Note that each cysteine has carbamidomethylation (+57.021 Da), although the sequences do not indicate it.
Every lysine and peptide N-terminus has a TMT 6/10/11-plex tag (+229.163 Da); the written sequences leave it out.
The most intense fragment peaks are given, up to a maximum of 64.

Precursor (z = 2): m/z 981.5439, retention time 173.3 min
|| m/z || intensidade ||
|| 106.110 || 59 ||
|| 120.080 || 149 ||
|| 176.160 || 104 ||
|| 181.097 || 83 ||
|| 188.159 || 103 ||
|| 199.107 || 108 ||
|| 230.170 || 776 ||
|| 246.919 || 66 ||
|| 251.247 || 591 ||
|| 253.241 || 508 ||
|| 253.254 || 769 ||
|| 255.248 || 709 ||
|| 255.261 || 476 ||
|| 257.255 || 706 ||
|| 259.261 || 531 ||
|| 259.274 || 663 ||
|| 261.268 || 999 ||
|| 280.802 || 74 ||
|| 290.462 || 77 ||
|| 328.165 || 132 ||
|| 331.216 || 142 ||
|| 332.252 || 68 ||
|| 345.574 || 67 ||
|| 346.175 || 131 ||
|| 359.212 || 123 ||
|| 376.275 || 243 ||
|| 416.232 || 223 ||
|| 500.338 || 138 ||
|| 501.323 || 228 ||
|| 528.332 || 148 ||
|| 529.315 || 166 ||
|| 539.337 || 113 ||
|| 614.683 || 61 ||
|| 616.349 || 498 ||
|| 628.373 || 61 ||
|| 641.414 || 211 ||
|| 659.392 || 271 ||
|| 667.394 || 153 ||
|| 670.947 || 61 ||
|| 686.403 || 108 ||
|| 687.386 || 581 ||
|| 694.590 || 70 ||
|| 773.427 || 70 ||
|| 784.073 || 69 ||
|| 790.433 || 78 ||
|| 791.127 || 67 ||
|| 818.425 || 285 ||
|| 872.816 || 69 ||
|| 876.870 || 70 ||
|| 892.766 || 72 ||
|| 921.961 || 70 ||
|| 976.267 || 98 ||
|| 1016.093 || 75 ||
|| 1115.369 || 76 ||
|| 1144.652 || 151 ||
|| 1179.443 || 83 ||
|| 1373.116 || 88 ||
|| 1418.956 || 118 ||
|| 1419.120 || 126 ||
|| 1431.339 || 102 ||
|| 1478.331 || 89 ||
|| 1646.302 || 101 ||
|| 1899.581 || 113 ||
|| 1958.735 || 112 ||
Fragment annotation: imm(F) 120.080 | whole tag 230.170 | internal PTF-18 328.165 | a1 331.216 | internal PTF 346.175 | b1 359.212 | y1 376.275 | b2 416.232 | a3 501.323 | b3 529.315 | y2 539.337 | b4 616.349 | a5 659.392 | y3 686.403 | b5 687.386 | a6 790.433 | b6 818.425 | y7 1144.652
Peptide: EGISAMPTFIFYK [confident]
Modifications: only the fixed ones | Theoretical neutral mass: 1961.0738 Da | Mass error: -0.3 ppm | Matched intensity: 32% | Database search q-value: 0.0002 | Measured neutral mass: 1961.073 Da | Stretches of unproven order: P7-I10

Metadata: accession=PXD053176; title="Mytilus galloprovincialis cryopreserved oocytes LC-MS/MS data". Material from Mytilus galloprovincialis was analysed. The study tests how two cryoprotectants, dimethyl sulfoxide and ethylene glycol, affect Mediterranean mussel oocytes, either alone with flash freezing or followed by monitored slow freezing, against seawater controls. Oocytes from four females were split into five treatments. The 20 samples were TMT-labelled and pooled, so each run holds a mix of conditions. Sample conditions: material: oocytes; multiplexed conditions: seawater control, DMSO 1.5 M, ethylene glycol 1.5 M, each cryoprotectant with flash freezing or monitored slow freezing; fraction: 7. The digestion used trypsin. The instrument was LTQ Orbitrap Elite.